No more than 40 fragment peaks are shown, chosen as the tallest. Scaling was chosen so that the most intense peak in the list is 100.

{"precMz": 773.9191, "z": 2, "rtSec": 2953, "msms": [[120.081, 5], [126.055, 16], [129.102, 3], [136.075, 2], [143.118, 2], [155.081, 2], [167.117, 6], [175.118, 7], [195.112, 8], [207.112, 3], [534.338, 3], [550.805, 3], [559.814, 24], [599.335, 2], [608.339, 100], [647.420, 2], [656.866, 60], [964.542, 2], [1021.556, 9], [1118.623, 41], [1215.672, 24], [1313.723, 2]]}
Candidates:
1. FSPPPGSTEIFLVR: confident
Chemical formula: C73H111N17O20
Calculated mass: 1545.8191 Da
Precursor mass error: +2.9 ppm
Explained intensity: 92%
Bond coverage: 8 of 13
Species: Amycolatopsis mediterranei
Residues whose order the peaks leave open: F1-S2, S7-E9, F11-V13
Peak labels:
175.118  y1
534.338  y4
647.420  y5
964.542  y8
1021.556  y9
1118.623  y10
559.814  y10^2
1215.672  y11
608.339  y11^2
656.866  y12^2
550.805  y10-H2O^2
599.335  y11-H2O^2
207.112  a2
155.081  internal PG
167.117  internal PP-CO
195.112  internal PP
120.081  F immonium

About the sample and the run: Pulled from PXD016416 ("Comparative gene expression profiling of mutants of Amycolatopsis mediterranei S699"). The sample originates from Amycolatopsis mediterranei S699. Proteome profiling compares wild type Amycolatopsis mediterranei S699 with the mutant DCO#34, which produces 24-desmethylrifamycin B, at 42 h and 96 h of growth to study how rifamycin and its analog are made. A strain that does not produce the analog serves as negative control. Sample details: material: cells. Protein digestion was performed with trypsin. The peptides were measured on Q Exactive.